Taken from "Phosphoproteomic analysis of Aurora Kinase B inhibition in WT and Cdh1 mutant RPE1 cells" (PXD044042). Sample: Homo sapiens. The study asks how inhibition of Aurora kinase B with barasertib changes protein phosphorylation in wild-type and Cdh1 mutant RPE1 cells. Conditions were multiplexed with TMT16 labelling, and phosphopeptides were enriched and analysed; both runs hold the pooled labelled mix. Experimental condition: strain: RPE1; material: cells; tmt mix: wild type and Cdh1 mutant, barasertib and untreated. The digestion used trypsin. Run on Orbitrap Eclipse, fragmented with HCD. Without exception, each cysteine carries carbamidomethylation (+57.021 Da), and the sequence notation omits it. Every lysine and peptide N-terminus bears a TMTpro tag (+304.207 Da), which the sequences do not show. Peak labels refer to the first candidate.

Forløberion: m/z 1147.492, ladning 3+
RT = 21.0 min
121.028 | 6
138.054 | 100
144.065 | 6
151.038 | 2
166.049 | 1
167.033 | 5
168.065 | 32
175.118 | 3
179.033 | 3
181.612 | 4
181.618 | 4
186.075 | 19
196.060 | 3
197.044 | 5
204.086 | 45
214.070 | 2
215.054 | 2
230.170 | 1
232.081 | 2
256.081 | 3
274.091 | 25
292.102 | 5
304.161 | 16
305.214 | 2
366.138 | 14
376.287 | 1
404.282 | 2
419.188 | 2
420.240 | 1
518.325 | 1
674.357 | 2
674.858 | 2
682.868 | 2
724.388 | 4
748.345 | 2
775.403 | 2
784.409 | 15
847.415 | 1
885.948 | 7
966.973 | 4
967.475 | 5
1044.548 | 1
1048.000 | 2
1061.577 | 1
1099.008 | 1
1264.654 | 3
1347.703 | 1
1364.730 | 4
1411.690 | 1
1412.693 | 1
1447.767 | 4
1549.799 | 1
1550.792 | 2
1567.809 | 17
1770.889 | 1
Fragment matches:
ox HexNAc fragment	138.05
ox HexNAc fragment	144.07
ox HexNAc-2H2O	168.07
y1	175.12
ox HexNAc-H2O	186.08
ox HexNAc	204.09
ox NeuAc-H2O	274.09
ox NeuAc	292.10
y2	304.16
tag ion	305.21
ox HexHexNAc	366.14
a1	376.29
b1	404.28
y3	419.19
b2	518.33
Y0²⁺	682.87
y6	748.35
Y1²⁺	784.41
y7	847.42
Y2²⁺	885.95
Y3²⁺	966.97
Y3²⁺+i	967.48
b7-NH3	1044.55
Y4²⁺	1048.00
b7	1061.58
Y0	1364.73
Y1	1567.81
Y2	1770.89
Ranking:
* VN[Glycan:HexNAc4Hex6NeuAc1]VTVEDER, probable, 90%
Elemental formula: C130[13C]7H227N19[15N]2O79; Bond coverage: 6 of 8; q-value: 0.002; Source protein: Tissue factor (F3, P13726); Taxon: Homo sapiens; Order taken from the database: T4-E6